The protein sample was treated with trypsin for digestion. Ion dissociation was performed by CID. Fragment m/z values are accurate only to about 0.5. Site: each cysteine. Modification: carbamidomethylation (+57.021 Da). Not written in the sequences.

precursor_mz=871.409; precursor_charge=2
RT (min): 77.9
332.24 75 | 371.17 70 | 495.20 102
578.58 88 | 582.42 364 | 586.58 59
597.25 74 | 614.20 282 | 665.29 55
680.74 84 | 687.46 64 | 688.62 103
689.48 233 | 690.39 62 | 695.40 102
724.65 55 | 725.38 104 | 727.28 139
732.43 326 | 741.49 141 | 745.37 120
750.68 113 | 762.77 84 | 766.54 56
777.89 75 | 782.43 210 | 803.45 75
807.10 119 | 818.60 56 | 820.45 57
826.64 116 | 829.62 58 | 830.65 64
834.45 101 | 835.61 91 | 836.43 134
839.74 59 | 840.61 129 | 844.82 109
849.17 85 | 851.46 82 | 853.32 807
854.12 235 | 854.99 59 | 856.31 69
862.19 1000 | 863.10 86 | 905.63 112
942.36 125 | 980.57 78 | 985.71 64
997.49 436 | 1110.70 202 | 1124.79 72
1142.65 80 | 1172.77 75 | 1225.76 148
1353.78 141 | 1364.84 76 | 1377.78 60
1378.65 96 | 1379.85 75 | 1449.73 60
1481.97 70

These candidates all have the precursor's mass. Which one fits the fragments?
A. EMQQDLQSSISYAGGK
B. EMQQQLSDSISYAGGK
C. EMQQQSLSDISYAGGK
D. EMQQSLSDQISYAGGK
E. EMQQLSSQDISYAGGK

A. Ion types: b and y; matched: 13 for A, 10 for B, 10 for C, 9 for D and 9 for E.

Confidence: firm
Peaks accounted for: 862.19 precursor-H2O(2+); 997.49 y10; 582.42 y6; 732.43 y14-H2O(2+); 782.43 y8; 1110.70 y11; 1225.76 y12; 741.49 y14(2+); 1353.78 y13; 727.28 b6-H2O; 745.37 b6; 807.10 y15(2+); 695.40 y7; 851.46 y9-H2O; 1142.65 b10-H2O; 980.57 y10-NH3; 332.24 y4; 371.17 b3-H2O; 1481.97 y14; 856.31 b7-NH3